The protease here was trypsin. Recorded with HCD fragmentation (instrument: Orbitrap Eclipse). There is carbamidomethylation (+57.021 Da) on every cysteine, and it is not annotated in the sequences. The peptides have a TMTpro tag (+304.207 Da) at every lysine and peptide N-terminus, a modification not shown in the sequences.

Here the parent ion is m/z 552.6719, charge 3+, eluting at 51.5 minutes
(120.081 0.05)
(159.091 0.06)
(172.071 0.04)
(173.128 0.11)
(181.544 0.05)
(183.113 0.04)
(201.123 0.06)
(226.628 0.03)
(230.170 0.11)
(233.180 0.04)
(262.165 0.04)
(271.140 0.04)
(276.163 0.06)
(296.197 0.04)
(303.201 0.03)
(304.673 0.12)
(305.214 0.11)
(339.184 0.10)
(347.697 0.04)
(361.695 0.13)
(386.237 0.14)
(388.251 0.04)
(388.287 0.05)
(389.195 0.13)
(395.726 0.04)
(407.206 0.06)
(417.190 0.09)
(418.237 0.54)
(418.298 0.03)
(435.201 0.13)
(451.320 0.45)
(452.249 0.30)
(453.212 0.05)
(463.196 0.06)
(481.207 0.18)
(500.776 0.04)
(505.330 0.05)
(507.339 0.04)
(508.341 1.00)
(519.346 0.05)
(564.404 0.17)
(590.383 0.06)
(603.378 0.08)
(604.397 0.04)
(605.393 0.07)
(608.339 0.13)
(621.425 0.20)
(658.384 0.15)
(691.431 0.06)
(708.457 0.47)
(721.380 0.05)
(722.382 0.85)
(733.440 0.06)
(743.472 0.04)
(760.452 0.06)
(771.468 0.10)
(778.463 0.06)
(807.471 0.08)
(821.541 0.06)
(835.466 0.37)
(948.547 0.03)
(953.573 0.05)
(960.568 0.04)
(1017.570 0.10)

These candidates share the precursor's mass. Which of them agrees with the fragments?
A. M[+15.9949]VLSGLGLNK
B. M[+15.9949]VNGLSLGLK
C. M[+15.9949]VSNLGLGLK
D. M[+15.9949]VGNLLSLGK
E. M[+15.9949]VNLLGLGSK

Selected: D, M[+15.9949]VGNLLSLGK.

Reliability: 99%
Peak labels:
internal-GN	172.071
internal-LS-CO	173.128
internal-LS-H2O	183.113
internal-LS	201.123
internal-VGN	271.140
tag ion	305.214
y1	451.320
b1	452.249
y2	508.341
y3-NH3	604.397
b3	608.339
y3	621.425
b4-CH4SO	658.384
y4-NH3	691.431
y4	708.457
b4	722.382
b5-CH4SO	771.468
a5	807.471
y5	821.541
b5	835.466
b6	948.547
b7-H2O	1017.570